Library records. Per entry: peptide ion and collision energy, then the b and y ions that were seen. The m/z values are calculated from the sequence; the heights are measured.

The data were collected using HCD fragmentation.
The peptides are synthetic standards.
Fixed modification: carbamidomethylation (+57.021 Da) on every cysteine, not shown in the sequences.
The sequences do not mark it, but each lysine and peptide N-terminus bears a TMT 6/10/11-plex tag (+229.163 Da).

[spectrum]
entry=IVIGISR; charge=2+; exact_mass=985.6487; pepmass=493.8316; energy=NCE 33
mass/charge;rel_int;annotation
175.12;999;y1
262.15;80;y2
343.25;739;b1
375.24;30;y3
432.26;220;y4
442.32;559;b2
545.34;330;y5
555.41;340;b3
612.43;959;b4
644.41;639;y6
725.51;509;b5
812.54;300;b6

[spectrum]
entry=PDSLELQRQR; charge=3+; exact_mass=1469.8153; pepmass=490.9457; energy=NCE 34
mass/charge;rel_int;annotation
175.12;450;y1
230.14;40;y3^2
294.17;40;y4^2
303.18;110;y2
350.71;779;y5^2
415.24;20;y6^2
442.25;639;b2
459.28;30;y3
471.78;40;y7^2
515.29;999;y8^2
529.28;529;b3
572.81;50;y9^2
584.83;220;b8^2
587.34;20;y4
642.37;340;b4
648.86;260;b9^2
700.42;20;y5
771.41;420;b5
884.49;50;b6
1012.55;30;b7

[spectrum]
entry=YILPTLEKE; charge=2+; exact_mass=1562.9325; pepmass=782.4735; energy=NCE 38
mass/charge;rel_int;annotation
393.23;989;b1
473.28;20;y6^2
505.32;360;y2
506.32;999;b2
619.40;609;b3
634.36;140;y3
747.45;90;y4
817.50;70;b5
848.49;50;y5
930.59;30;b6
945.55;509;y6
1058.63;100;y7
1059.63;280;b7
1171.71;40;y8

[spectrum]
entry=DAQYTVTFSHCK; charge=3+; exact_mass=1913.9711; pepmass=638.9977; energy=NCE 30
mass/charge;rel_int;annotation
337.19;609;y3^2
345.20;110;b1
376.28;400;y1
380.70;340;y4^2
416.23;50;b2
454.24;260;y5^2
536.31;999;y2
544.29;380;b3
554.29;50;y7^2
604.82;30;y8^2
673.37;509;y3
686.35;20;y9^2
690.34;80;b10^2
707.36;310;b4
760.40;490;y4
770.36;70;b11^2
785.90;20;y11^2
808.40;380;b5
907.47;430;y5
1008.51;390;y6
1107.58;40;y7
1155.59;50;b8
1208.63;20;y8
1242.62;120;b9

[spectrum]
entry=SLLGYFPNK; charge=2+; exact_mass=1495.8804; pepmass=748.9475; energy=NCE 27
mass/charge;rel_int;annotation
317.20;210;b1
376.28;170;y1
430.29;390;b2
543.37;619;b3
587.37;999;y3
600.39;250;b4
734.44;619;y4
763.46;549;b5
897.50;140;y5
910.52;569;b6
954.52;490;y6
1067.61;250;y7
1121.62;80;b8
1180.69;80;y8

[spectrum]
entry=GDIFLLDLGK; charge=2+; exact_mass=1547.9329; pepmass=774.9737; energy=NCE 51
mass/charge;rel_int;annotation
287.19;70;b1
376.28;50;y1
402.22;999;b2
433.30;60;y2
515.30;240;b3
546.38;50;y3
661.41;30;y4
662.37;180;b4
774.49;10;y5
775.46;40;b5
1003.57;20;b7

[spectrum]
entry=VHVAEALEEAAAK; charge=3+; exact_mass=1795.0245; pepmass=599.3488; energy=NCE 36
mass/charge;rel_int;annotation
233.65;30;b2^2
283.19;130;b3^2
318.71;200;b4^2
329.24;40;b1
376.28;280;y1
383.23;619;b5^2
418.75;999;b6^2
447.31;420;y2
466.30;250;b2
475.29;110;b7^2
518.35;400;y3
539.81;180;b8^2
565.37;160;b3
589.39;280;y4
604.33;100;b9^2
636.40;90;b4
639.85;20;b10^2
718.43;160;y5
765.45;150;b5
836.48;210;b6
847.47;120;y6
949.57;70;b7
960.56;20;y7
1078.61;30;b8

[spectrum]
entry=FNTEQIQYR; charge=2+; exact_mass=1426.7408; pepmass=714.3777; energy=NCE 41
mass/charge;rel_int;annotation
175.12;999;y1
338.18;300;y2
377.24;450;b1
466.24;200;y3
491.28;470;b2
579.32;150;y4
592.33;490;b3
707.38;330;y5
721.37;939;b4
836.43;100;y6
849.43;829;b5
937.47;100;y7
962.51;120;b6
1051.52;160;y8
1090.57;40;b7

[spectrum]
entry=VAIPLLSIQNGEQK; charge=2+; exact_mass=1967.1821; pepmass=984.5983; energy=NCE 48
mass/charge;rel_int;annotation
329.24;819;b1
376.28;110;y1
400.28;999;b2
504.33;80;y2
513.36;240;b3
610.41;10;b4
633.38;20;y3
690.40;40;y4
723.50;40;b5
804.44;30;y5
932.50;10;y6

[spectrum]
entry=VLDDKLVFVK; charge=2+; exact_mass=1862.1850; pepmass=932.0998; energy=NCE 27
mass/charge;rel_int;annotation
329.24;210;b1
376.28;719;y1
442.32;120;b2
475.34;210;y2
557.35;440;b3
596.42;999;y6^2
622.41;320;y3
653.93;689;y7^2
672.38;340;b4
694.93;130;b8^2
744.47;240;b9^2
767.98;210;y9^2
1029.63;120;b5
1191.82;270;y6
1241.79;210;b7
1306.85;200;y7
1487.92;140;b9

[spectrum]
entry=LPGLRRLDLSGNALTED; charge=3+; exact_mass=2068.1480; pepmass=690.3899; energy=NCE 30
mass/charge;rel_int;annotation
134.04;99;y1
263.09;111;y2
343.25;123;b1
364.14;148;y3
461.81;62;b6^2
477.22;62;y4
575.87;999;b8^2
632.41;74;b9^2
761.46;136;b12^2
796.98;518;b13^2
853.52;506;b14^2
863.96;74;y16^2
904.04;148;b15^2
919.44;136;y9

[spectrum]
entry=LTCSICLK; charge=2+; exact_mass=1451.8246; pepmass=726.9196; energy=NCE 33
mass/charge;rel_int;annotation
343.25;999;b1
376.28;849;y1
444.30;230;b2
489.36;270;y2
604.33;120;b3
649.39;430;y3
691.36;290;b4
762.47;120;y4
804.45;200;b5
849.51;200;y5
964.48;210;b6
1009.54;250;y6
1077.56;210;b7
1110.58;559;y7